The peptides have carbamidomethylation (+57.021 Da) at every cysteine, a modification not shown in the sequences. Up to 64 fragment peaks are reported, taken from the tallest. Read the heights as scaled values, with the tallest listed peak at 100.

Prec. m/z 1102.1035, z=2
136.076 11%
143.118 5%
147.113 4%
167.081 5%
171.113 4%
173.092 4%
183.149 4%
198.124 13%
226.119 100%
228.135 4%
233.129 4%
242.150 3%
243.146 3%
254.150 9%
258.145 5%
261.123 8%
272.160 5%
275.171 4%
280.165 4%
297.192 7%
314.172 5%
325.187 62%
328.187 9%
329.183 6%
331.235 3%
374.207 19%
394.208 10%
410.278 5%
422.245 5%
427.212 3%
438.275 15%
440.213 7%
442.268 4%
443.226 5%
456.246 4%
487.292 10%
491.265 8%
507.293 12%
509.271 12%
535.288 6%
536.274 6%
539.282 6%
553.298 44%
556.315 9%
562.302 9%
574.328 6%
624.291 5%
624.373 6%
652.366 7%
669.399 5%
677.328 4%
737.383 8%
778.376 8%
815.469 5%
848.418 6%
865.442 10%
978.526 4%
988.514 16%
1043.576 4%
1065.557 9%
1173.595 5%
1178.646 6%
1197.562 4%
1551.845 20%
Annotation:
- 147.113: y1
- 275.171: y2
- 509.271: y4
- 737.383: y6
- 865.442: y7
- 978.526: y8
- 1065.557: y9
- 1178.646: y10
- 1551.845: y13
- 226.119: b2
- 325.187: b3
- 438.275: b4
- 553.298: b5
- 652.366: b6
- 258.145: y2-NH3
- 491.265: y4-H2O
- 848.418: y7-NH3
- 535.288: b5-H2O
- 536.274: b5-NH3
- 198.124: a2
- 297.192: a3
- 410.278: a4
- 624.373: a6
- 228.135: internal QV
- 233.129: internal PY-CO
- 242.150: internal IQ
- 261.123: internal PY
- 328.187: internal VLD
- 329.183: internal SIQ
- 374.207: internal PYL
- 442.268: internal LSIQ
- 456.246: internal QVLD
- 487.292: internal PYLL
- 574.328: internal PYLLS
- 136.076: immonium Y
Sequences that fit:
* PQVLDVPYLLSIQLDSFQK (0.99)
Elemental formula: C103H163N23O30; Calculated monoisotopic mass: 2202.1936 Da; Precursor error: -0.5 ppm; Bond coverage: 13 of 18; Protein: DNA-directed RNA polymerase subunit beta (rpoB, B4EYU9); Position in protein: 19-37; Organism: Proteus mirabilis; Precursor neutral mass: 2202.192 Da

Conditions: Species listed for the study: Candida albicans and Proteus mirabilis HI4320. Conditions of this sample: strain: HI4320; medium: KBM cell culture medium; treatment: none (unconditioned medium); time: 5 h. The sample was digested using trypsin. Instrument: Q Exactive HF.